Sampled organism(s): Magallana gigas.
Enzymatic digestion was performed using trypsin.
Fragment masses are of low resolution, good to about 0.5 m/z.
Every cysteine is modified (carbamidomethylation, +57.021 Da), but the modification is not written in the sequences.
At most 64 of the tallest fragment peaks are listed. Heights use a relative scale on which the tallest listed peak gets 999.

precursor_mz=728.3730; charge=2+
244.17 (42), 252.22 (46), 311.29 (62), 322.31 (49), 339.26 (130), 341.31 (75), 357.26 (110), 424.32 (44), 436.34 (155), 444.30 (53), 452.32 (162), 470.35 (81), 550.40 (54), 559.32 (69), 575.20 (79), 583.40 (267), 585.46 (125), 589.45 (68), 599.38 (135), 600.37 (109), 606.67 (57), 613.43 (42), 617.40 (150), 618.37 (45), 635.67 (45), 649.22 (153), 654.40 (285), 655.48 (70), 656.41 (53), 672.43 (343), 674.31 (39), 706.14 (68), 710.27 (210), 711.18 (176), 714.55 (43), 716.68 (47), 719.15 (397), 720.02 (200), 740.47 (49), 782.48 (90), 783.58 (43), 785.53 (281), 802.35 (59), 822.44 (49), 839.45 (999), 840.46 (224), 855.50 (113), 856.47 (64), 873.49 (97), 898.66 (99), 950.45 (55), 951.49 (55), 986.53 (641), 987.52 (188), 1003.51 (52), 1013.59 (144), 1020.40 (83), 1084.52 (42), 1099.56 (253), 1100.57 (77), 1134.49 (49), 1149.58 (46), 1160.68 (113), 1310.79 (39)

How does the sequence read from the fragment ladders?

The precursor ion (m/z 728.3730, charge 2+) has a neutral mass of 1454.731 Da.

y series | from C-terminus | start H2O + H+ (19.018):
y2 322.31: +303.29 = a gap, perhaps F + R, or M(+15.99) + R
y3 436.34: +114.03 = N
y4 583.40: +147.06 = F
y5 654.40: +71.00 = A
y6 782.48: +128.08 = K/Q
y7 839.45: +56.97 = G
y8 986.53: +147.08 = F
y9 1099.56: +113.03 = L/I
Step from the final y ion to the whole peptide (MH+): 356.18 = a gap, left open

From a start of one proton (1.007), the b ions read from the N-terminal end:
b2 244.17: +243.16 = a gap, perhaps D + K/Q, or E + N, or G + W, or R + S
b3 357.26: +113.09 = L/I
b4 470.35: +113.09 = L/I
b5 617.40: +147.05 = F
b6 674.31: +56.91 = G
b7 802.35: +128.04 = K/Q
b8 873.49: +71.14 = A
b10 1134.49: +261.00 = a gap, perhaps C(+57.02) + T, or F + N, or M(+15.99) + N
Beyond the last b ion, up to the whole peptide (MH+, less water): 303.24 = a gap, perhaps F + R, or M(+15.99) + R

Result: <gap 243.16>LLFG(K/Q)AFN<gap 303.29>, incomplete where a mass is shown. L = Leu or Ile.

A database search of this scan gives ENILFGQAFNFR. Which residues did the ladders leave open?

EN weighs 243.086, for the gap of 243.16.
FR weighs 303.170, for the gap of 303.29.
The whole peptide comes to 1454.731 Da, against 1454.731 measured.

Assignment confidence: near certain, 99%
Assigned peaks: 839.45 [y7] | 986.53 [y8] | 719.15 [prec-H2O^2] | 654.40 [y5] | 785.53 [b7-NH3] | 583.40 [y4] | 1099.56 [y9] | 840.46 [y7 isotope] | 987.52 [y8 isotope] | 452.32 [b4-H2O] | 436.34 [y3] | 617.40 [b5] | 599.38 [b5-H2O] | 339.26 [b3-H2O] | 855.50 [b8-H2O] | 357.26 [b3] | 873.49 [b8] | 782.48 [y6] | 470.35 [b4] | 1100.57 [y9 isotope] | 655.48 [y5 isotope] | 589.45 [a5] | 802.35 [b7] | 550.40 [y9^2] | 1003.51 [b9-NH3] | 822.44 [y7-NH3] | 322.31 [y2] | 1134.49 [b10] | 618.37 [b5 isotope] | 783.58 [y6 isotope] | 244.17 [b2] | 674.31 [b6]